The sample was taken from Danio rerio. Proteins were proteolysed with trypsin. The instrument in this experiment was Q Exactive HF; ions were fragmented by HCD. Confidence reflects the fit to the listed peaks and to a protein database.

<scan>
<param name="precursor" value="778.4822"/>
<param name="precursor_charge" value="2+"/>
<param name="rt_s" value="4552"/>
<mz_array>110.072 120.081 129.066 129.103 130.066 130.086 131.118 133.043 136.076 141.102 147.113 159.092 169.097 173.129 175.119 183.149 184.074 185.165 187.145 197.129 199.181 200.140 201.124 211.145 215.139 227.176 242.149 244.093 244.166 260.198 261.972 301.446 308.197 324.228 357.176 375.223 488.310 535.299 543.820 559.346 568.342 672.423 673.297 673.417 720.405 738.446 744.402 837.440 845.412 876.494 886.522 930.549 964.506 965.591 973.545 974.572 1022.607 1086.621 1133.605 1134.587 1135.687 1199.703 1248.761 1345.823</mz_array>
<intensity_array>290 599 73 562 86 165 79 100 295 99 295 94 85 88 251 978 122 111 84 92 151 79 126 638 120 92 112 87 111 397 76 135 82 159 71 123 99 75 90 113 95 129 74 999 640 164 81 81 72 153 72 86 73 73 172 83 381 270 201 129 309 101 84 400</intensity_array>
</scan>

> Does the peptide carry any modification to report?
Modifications to report: none.

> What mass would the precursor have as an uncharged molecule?
Mass (neutral) 1554.950 Da, computed as (m/z − 1.00728) × 2.

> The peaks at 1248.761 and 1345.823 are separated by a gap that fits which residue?
A residue mass of 97.053, that of proline (P), matches the observed gap of 97.062.

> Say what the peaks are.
[(147.11, "y1"), (260.20, "y2"), (375.22, "y3"), (488.31, "y4"), (738.45, "y6"), (965.59, "y8"), (1022.61, "y9"), (1135.69, "y10"), (568.34, "y10²⁺"), (1248.76, "y11"), (1345.82, "y12"), (673.42, "y12²⁺"), (211.15, "b2"), (308.20, "b3"), (129.10, "y1-H2O"), (130.09, "y1-NH3"), (559.35, "y10-H2O²⁺"), (183.15, "a2"), (199.18, "internal-LL-CO"), (227.18, "internal-LL"), (324.23, "internal-LPL"), (110.07, "imm(H)")]

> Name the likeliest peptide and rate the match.
* PLPLLGNLHILDLK 99%

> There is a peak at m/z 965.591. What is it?
mz=965.591; ion=y8; description=the last 8 residues (NLHILDLK), charge 1+

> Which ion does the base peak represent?
That's y12²⁺ at m/z 673.417, in other words the last 12 residues (PLLGNLHILDLK), charge 2+.